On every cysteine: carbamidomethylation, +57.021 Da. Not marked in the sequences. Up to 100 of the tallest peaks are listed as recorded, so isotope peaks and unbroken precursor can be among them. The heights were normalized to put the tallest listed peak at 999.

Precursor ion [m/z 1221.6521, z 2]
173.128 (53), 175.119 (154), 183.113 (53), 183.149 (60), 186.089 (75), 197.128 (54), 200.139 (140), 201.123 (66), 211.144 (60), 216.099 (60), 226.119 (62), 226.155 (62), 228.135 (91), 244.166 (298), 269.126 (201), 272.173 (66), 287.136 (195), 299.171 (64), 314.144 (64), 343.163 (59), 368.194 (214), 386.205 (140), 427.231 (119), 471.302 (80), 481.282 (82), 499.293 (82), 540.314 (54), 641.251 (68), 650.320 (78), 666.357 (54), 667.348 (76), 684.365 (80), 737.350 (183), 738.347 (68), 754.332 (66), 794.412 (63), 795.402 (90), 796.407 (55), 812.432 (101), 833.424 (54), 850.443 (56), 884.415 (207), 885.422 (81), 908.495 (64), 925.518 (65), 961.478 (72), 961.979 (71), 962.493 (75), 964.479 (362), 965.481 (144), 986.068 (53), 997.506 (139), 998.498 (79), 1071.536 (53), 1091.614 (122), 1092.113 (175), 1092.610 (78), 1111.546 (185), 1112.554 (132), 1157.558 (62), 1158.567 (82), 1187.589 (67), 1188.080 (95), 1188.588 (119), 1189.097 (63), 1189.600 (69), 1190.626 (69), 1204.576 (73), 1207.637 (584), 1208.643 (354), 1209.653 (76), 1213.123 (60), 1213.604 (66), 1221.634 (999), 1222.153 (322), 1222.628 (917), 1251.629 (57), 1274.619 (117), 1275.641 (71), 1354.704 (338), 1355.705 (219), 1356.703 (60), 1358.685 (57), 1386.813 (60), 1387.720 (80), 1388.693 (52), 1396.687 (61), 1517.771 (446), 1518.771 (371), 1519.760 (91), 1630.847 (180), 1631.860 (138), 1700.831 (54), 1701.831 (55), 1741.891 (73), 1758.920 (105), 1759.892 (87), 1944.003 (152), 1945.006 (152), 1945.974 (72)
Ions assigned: internal-TV-28 173.128; internal-TV-18 183.113; internal-PI-28 183.149; b2 186.089; internal-TV 201.123; internal-PI 211.144; internal-NT 216.099; y2-18 226.155; y2 244.166; b3-18 269.126; b3 287.136; internal-LGQ 299.171; internal-GQQ 314.144; b4-18 368.194; b4 386.205; internal-LGQQ 427.231; b5-18 481.282; b5 499.293; y5 650.320; b7-18 666.357; b7-17 667.348; b7 684.365; y6 737.350; y6 13C 738.347; b8-18 794.412; b8-17 795.402; b8-17 13C 796.407; b8 812.432; y7 884.415; y7 13C 885.422; b9-17 908.495; b9 925.518; y8 997.506; b10-17 1071.536; y10-17 1190.626; y10 1207.637; y10 13C 1208.643; y10 13C2 1209.653; prec-17^2 1213.123; prec^2 1221.634; y11 1354.704; y11 13C 1355.705; y11 13C2 1356.703; y12 1517.771; y12 13C 1518.771; y13 1630.847; y13 13C 1631.860; y14-17 1741.891; y14 1758.920; y16 1944.003; y16 13C 1945.006
Best candidate: ANTVLGQQIYFPIIFSQYDPK
Estimated probability: 90%
Elemental formula: C116H172N26O32
Precursor error: +10.9 ppm
Matched intensity: 59%
Cleavages seen: 14 of 20
Precursor neutral mass: 2441.290 Da
Residues whose order the peaks leave open: A1-N2, G6-Q7, P12-I13, Q17-D19, P20-K21

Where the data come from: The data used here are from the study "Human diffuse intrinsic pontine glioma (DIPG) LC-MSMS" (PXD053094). Biological source: Homo sapiens. Sample details: material: anti-Flag immunoprecipitate from whole-cell lysate; extract: Flag affinity pull-down, SDS-PAGE gel bands. Protease for the digest: trypsin. Acquisition details: instrument Q Exactive HF, fragmentation HCD.